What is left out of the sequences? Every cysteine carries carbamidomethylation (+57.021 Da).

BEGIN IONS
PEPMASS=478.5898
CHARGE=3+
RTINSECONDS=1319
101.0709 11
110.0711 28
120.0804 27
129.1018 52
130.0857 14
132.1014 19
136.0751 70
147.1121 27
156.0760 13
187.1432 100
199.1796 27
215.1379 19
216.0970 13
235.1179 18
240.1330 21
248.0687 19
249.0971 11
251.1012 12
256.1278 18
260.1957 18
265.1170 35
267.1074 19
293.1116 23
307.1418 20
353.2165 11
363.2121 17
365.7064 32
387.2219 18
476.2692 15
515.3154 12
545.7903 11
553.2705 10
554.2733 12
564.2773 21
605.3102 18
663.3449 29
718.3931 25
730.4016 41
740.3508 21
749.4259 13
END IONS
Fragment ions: [(110.07, "imm(H)"), (120.08, "imm(F)"), (132.10, "y1+"), (187.14, "a2+"), (215.14, "b2+"), (256.13, "PSA internal"), (363.21, "PHK internal"), (387.22, "y4+"), (515.32, "y5+"), (545.79, "y10++"), (564.28, "b10-NH3++"), (749.43, "y7+")]
Leading candidate: TIEHGFPHKPSAL
Reliability: 0.90
Mods: none
Elemental formula: C66H100N18O18
Calculated mass: 1432.7463 Da
Error: +0.9 ppm
Bonds covered: 6 of 12
Source protein: Lethal(2) giant larvae protein homolog 1-like isoform X1 (LOC116296285, A0A6P8I5D4)
Peptide ends: one end was not made by the enzyme

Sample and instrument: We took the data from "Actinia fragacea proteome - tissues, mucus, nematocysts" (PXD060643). The sample under study is from Actinia fragacea. Sample details: extract: SDT buffer protein extract, trypsin digest. Proteins were subjected to digestion with trypsin. The instrument was Q Exactive HF.